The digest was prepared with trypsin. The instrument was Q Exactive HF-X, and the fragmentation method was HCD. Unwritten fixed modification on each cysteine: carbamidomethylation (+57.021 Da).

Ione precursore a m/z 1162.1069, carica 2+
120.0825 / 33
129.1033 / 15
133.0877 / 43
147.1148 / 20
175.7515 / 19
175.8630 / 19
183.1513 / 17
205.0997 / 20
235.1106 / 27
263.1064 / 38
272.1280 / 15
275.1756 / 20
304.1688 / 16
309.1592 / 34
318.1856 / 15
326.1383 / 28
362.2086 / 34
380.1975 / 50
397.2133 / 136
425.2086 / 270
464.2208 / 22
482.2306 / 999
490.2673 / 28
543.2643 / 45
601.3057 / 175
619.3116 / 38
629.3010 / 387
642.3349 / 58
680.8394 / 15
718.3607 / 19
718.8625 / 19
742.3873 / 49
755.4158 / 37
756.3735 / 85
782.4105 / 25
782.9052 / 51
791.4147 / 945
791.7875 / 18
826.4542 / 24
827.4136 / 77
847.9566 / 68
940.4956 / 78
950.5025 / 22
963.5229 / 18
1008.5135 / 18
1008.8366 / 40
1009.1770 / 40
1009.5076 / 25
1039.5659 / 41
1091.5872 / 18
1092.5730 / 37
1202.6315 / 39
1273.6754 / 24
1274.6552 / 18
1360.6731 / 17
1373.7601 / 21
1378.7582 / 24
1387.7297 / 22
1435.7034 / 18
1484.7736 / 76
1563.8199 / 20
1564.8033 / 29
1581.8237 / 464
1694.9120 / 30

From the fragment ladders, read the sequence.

Converting the precursor at m/z 1162.1069 (2+) to neutral mass gives 2322.199 Da.

y ladder, starting at 19.018 for water plus a proton, read from the C-terminus:
y1 147.1148: +128.0970 = K
y? 275.1756: +128.0608 = a gap that fits Q, or A + G (order open)
y? 362.2086: +87.0330 = S
y? 490.2673: +128.0587 = Q
y? 619.3116: +129.0443 = E
y? 756.3735: +137.0619 = H
y? 827.4136: +71.0401 = A
y? 940.4956: +113.0820 = L/I
y? 1039.5659: +99.0703 = V
y? 1202.6315: +163.0656 = Y
y? 1273.6754: +71.0439 = A
y? 1484.7736: +211.0982 = a gap that fits N + P (order open)
y? 1581.8237: +97.0501 = P
y? 1694.9120: +113.0883 = L/I
Difference between MH+ and the last y ion: 628.29 = a stretch of undetermined residues

b series, N-terminal residue first, counted from a proton (1.007):
b? 326.1383: +325.1310 = a stretch of undetermined residues
b? 425.2086: +99.0703 = V
b? 482.2306: +57.0220 = G
b? 629.3010: +147.0704 = F
b? 742.3873: +113.0863 = L/I

Reading, N- to C-terminus: [325.1310 Da]VGFLP[211.0982 Da]AYVLAHEQS[128.0608 Da]K (unresolved stretches are given as masses). Any L could be I.

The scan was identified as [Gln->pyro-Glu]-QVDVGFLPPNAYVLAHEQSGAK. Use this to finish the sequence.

325.1310 Da is [Gln->pyro-Glu]-QVD, whose residues add up to 325.127.
211.0982 Da is PN, whose residues add up to 211.096.
128.0608 Da is GA, whose residues add up to 128.059.
Calculated mass 2322.164 Da; observed 2322.199 Da.

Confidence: very high
Fragment ions: 120.0825 is imm F, 129.1033 is y_1-H2O, 147.1148 is y_1, 205.0997 is int(GF), 235.1106 is int(AY), 272.1280 is int(DVG), 275.1756 is y_3, 304.1688 is int(VGF), 309.1592 is int(PPN), 318.1856 is int(GFL), 326.1383 is b_3, 362.2086 is y_4, 380.1975 is int(PPNA), 397.2133 is a_4, 425.2086 is b_4, 464.2208 is b_5-H2O, 482.2306 is b_5, 490.2673 is y_5, 543.2643 is int(PPNAY), 601.3057 is y_6-H2O, 619.3116 is y_6, 629.3010 is b_6, 642.3349 is int(PPNAYV), 742.3873 is b_7, 756.3735 is y_7, 782.4105 is y_15-H2O++, 782.9052 is y_15-NH3++, 791.4147 is y_15++, 827.4136 is y_8, 847.9566 is y_16++, 940.4956 is y_9, 1039.5659 is y_10, 1202.6315 is y_11, 1273.6754 is y_12, 1484.7736 is y_14, 1563.8199 is y_15-H2O, 1564.8033 is y_15-NH3, 1581.8237 is y_15, 1694.9120 is y_16